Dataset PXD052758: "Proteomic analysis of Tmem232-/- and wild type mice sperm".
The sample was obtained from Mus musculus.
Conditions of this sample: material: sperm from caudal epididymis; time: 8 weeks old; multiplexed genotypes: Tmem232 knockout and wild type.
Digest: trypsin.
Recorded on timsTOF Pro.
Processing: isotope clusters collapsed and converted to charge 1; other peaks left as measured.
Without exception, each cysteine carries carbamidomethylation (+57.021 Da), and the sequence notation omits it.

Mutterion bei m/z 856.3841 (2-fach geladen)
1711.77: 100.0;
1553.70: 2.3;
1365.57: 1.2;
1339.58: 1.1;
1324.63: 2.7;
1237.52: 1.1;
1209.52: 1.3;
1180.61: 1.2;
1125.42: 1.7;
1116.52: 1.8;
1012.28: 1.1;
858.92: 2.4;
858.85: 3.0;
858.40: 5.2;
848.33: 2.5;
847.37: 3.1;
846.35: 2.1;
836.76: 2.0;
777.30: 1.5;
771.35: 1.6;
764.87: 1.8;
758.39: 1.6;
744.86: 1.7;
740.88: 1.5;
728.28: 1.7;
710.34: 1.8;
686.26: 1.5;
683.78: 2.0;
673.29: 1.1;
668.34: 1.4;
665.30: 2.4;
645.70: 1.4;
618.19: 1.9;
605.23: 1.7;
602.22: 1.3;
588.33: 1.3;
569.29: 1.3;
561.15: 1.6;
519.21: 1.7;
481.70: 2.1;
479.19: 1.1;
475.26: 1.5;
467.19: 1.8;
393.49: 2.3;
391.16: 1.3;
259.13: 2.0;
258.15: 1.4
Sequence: EEEERCQYLQAEK
Chance of being right: 85%
Elemental formula: C70H110N20O28S; Monoisotopic mass: 1710.7519 Da; Precursor mass error: +1.0 ppm; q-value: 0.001; Source protein: Myosin-9 (Myh9, Q8VDD5); Species: Mus musculus; Measured neutral mass: 1710.754 Da; Residues whose order the peaks leave open: E4-Y8, A11-K13
Fragment ions:
588.33 → y5
1324.63 → y10
1237.52 → b9
1365.57 → b10
258.15 → y2-H2O
259.13 → y2-NH3
1209.52 → a9
847.37 → prec-H2O++
1711.77 → prec